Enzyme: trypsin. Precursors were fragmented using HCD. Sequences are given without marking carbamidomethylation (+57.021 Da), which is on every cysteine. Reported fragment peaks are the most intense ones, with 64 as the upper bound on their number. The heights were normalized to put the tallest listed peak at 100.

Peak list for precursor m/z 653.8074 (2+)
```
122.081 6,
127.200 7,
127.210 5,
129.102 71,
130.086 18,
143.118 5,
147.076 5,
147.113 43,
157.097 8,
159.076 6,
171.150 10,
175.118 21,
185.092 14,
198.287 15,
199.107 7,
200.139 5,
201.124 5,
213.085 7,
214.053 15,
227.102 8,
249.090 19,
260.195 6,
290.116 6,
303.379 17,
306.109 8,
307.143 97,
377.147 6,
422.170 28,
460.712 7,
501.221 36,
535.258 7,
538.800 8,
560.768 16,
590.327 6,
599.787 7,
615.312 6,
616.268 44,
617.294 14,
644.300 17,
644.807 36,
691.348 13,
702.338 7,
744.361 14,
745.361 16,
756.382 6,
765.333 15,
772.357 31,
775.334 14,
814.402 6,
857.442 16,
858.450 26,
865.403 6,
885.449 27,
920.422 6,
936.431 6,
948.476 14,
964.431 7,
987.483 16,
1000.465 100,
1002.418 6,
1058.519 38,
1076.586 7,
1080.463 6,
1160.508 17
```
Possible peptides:
1. ADRTGDGVIDCK 0.99
Elemental formula: C51H87N17O21S; Calculated monoisotopic mass: 1305.5983 Da; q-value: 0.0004; Order not shown by the fragments: A1-D2, T4-D6, G7-V8
Assignments: 147.113 = y1 +K | 307.143 = y2 +C | 422.170 = y3 +D | 535.258 = y4 +I | 691.348 = y6 +GV | 964.431 = y9 +TGD | 560.768 = y10++ +R | 616.268 = b6 | 772.357 = b8 +GV | 885.449 = b9 +I | 1000.465 = b10 +D | 1160.508 = b11 +C | 129.102 = y1-H2O | 130.086 = y1-NH3 | 290.116 = y2-NH3 | 617.294 = y5-NH3 | 159.076 = a2 | 744.361 = a8 | 857.442 = a9 | 644.807 = prec-H2O++ | 157.097 = internal GV